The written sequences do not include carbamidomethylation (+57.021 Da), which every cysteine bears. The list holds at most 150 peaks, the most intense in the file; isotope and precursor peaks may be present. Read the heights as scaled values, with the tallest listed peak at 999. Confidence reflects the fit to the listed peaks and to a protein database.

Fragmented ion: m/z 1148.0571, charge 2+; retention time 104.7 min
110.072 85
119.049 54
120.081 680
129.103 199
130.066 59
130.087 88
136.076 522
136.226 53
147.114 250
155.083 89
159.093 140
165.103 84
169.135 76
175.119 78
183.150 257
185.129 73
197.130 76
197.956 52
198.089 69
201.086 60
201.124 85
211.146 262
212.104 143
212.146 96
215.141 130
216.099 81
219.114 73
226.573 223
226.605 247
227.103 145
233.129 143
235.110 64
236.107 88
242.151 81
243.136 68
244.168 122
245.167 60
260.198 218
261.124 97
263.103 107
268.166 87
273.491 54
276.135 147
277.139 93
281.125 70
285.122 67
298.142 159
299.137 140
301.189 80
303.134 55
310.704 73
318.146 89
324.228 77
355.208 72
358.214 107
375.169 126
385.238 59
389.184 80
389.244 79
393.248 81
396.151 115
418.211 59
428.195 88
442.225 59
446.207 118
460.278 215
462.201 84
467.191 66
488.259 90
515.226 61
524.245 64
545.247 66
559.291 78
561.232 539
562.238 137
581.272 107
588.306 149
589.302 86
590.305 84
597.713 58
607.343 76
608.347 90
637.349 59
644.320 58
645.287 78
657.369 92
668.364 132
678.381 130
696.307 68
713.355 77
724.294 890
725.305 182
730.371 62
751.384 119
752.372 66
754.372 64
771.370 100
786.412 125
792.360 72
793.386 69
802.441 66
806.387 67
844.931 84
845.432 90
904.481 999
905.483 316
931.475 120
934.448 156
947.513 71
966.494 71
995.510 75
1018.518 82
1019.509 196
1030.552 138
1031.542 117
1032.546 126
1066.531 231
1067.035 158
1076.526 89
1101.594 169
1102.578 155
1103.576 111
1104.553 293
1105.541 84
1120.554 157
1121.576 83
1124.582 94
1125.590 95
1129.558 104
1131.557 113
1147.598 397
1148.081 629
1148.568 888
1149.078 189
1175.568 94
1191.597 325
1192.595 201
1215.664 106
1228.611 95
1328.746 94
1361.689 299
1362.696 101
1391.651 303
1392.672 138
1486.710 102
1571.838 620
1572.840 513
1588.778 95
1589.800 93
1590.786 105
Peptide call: YPGGSFDPLGLATDPEAFAELK
Confidence in the match: very high, 99%
Monoisotopic mass: 2294.1107 Da
Share of listed intensity explained: 53%
Bonds covered: 17 of 21
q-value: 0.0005
Cleavage: one end was not made by the enzyme
Residues the ladder does not order: F6-D7, P8-L9, G10-L11, P15-E16
Identified fragments:
- 147.114: y1
- 260.198: y2
- 389.244: y3
- 460.278: y4
- 607.343: y5
- 678.381: y6
- 904.481: y8
- 1019.509: y9
- 1120.554: y10
- 1191.597: y11
- 1361.689: y13
- 1571.838: y15
- 786.412: y15^2+
- 1066.531: y21^2+
- 261.124: b2
- 318.146: b3
- 375.169: b4
- 462.201: b5
- 724.294: b7
- 934.448: b9
- 1104.553: b11
- 1175.568: b12
- 1391.651: b14
- 129.103: y1-H2O
- 130.087: y1-NH3
- 644.320: y12-NH3^2+
- 233.129: a2
- 155.083: PG internal
- 183.150: PL-CO internal
- 185.129: LA internal
- 201.086: EA internal
- 211.146: PL internal
- 212.104: PGG internal
- 215.141: EL-CO internal
- 219.114: AF internal
- 227.103: PE internal
- 235.110: SF internal
- 242.151: GLA internal
- 243.136: EL internal
- 263.103: FD internal
- 268.166: PLG internal
- 298.142: PEA internal
- 299.137: PGGS internal
- 446.207: PGGSF internal
- 561.232: PGGSFD internal
- 645.287: PEAFAE internal
- 120.081: Imm-F
- 136.076: Imm-Y
- 562.238: PGGSFD internal isotope
- 905.483: y8 isotope
- 1067.035: y21^2+ isotope
- 1192.595: y11 isotope
- 1362.696: y13 isotope
- 1572.840: y15 isotope

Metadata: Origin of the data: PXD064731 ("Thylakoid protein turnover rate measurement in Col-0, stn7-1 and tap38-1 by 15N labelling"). The sample analysed here came from Arabidopsis thaliana. Conditions of this sample: strain: Col-0; genotype: wild type; treatment: 15N metabolic labelling. Protease for the digest: trypsin. Instrument: Orbitrap Exploris 240; fragmentation: HCD.